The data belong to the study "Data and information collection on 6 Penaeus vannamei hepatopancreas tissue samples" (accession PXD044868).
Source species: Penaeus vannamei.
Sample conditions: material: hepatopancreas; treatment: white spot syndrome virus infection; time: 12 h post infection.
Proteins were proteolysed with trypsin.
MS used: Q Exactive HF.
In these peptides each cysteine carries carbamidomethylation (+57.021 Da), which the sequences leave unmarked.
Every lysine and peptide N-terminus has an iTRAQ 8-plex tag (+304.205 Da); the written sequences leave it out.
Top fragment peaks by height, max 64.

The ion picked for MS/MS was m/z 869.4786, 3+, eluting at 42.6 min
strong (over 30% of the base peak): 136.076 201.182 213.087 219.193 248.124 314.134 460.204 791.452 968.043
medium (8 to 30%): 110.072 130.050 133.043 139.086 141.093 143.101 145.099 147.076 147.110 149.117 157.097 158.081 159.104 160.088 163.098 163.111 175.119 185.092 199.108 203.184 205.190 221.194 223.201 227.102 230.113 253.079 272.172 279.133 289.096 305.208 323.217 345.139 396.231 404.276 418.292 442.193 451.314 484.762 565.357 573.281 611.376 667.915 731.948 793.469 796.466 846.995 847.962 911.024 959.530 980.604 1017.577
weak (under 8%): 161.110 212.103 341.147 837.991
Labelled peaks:
147.076: y1 +Q
248.124: y2 +T
460.204: y4 +PD
573.281: y5 +I
980.604: b3 +KQD
611.376: b5++ +QL
667.915: b6++ +L
731.948: b7++ +Q
796.466: b8++ +E
846.995: b9++ +T
911.024: b10++ +Q
968.043: b11++ +N
1017.577: b12++ +V
130.050: y1-NH3
230.113: y2-H2O
345.139: y3-H2O
442.193: y4-H2O
837.991: b9-H2O++
959.530: b11-NH3++
314.134: internal-PDT
Candidate: KQDQLLQETQNVIPDTQ
ID confidence: very high, 99%
Precursor error: -1.3 ppm | Matched intensity: 38% | Bond coverage: 12 of 16 | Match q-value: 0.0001 | Protein match: Tubulin-specific chaperone A (C7M84_002316, A0A3R7PPY4) | Measured neutral mass: 2605.414 Da | Specificity: one end was not made by the enzyme | Stretches of unproven order: K1-D3, Q4-L5, P14-D15